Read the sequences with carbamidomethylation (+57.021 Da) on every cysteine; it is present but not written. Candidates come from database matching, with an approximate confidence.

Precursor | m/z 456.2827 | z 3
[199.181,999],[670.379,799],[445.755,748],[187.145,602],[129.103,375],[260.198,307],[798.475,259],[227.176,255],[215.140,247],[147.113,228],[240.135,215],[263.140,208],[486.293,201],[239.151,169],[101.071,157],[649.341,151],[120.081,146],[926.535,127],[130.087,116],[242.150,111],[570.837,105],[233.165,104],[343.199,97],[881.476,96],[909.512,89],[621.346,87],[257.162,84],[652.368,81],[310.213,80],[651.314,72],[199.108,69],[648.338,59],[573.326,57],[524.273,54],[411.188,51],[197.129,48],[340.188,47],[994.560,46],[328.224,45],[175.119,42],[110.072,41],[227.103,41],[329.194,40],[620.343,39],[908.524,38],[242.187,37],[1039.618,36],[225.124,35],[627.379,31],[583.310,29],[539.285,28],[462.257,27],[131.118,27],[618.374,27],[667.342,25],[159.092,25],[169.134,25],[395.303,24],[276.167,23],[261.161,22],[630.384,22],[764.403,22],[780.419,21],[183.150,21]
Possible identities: {"LLTLQKPSPELK": 0.99}
Modified residues: none; Theoretical neutral mass: 1365.8232 Da; Mass error: +2.3 ppm; Explained intensity: 69%; From protein: Talin-1 (TLN1, Q9Y490); Residues: 2255-2266; Residues the ladder does not order: P9-E10
Annotation: 101.071: immonium Q | 129.103: y1-H2O | 130.087: y1-NH3 | 147.113: y1 | 187.145: internal-LT-CO | 197.129: internal-LT-H2O | 199.108: internal-PE-CO | 199.181: a2 | 215.140: internal-LT | 227.103: internal-PE | 227.176: b2 | 242.150: internal-LQ | 242.187: y2-H2O | 257.162: internal-QK | 260.198: y2 | 310.213: b3-H2O | 328.224: b3 | 340.188: internal-PEL | 343.199: internal-TLQ | 411.188: internal-PSPE | 486.293: y4 | 524.273: internal-PSPEL | 570.837: y10++ | 573.326: y5 | 618.374: y11-H2O++ | 627.379: y11++ | 652.368: y6-H2O | 670.379: y6 | 798.475: y7 | 908.524: y8-H2O | 909.512: y8-NH3 | 926.535: y8 | 1039.618: y9

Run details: The analysed material came from Homo sapiens. Recorded for this sample: clinical group: histologically normal; time: adult; material: B cells; extract: basic reversed-phase peptide fractionation; method: basic reversed-phase fractionation, LTQ Orbitrap Velos; fraction: 06. MS/MS fragmentation: HCD.